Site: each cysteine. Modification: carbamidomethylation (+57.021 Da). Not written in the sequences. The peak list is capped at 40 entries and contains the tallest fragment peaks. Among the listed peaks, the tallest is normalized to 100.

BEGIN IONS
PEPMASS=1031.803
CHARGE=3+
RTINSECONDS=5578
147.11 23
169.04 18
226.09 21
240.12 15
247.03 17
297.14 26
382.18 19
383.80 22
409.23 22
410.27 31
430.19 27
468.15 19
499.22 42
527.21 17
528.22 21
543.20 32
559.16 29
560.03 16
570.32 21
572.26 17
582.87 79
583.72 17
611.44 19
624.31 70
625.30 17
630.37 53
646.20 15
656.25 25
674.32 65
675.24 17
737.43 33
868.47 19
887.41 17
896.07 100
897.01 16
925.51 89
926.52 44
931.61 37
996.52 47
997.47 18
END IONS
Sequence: MDEQGLPQGFEAPNGDDAGPAAGMISQYVK
Confidence: strong, 90%
Modifications: none
Chemical formula: C132H201N35O47S2
Monoisotopic mass: 3092.3856 Da
Bonds covered: 13 of 29
From protein: Protein-export protein SecB (secB, A0ABU5LPA3)
Residues: 1-30
Ion assignments: 147.11 is y1; 247.03 is b2; 409.23 is y3; 499.22 is y9++; 543.20 is b5-H2O; 582.87 is y11++; 611.44 is y12++; 624.31 is y5; 625.30 is y5 M+1; 656.25 is b6-H2O; 674.32 is b6; 675.24 is b6 M+1; 737.43 is y6; 868.47 is y7; 887.41 is y18-NH3++ or y18-H2O++; 896.07 is y18++; 925.51 is y8; 926.52 is y8 M+1; 931.61 is y19++; 996.52 is y9; 997.47 is y9 M+1

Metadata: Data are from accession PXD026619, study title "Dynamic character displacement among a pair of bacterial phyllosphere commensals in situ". The study covers Rhizobium sp. Leaf68 and Sphingomonas sp. Leaf257. Protease for the digest: trypsin. Instrument and fragmentation method: Orbitrap Fusion, HCD. Low-resolution MS/MS; allow 0.5 m/z on fragment masses.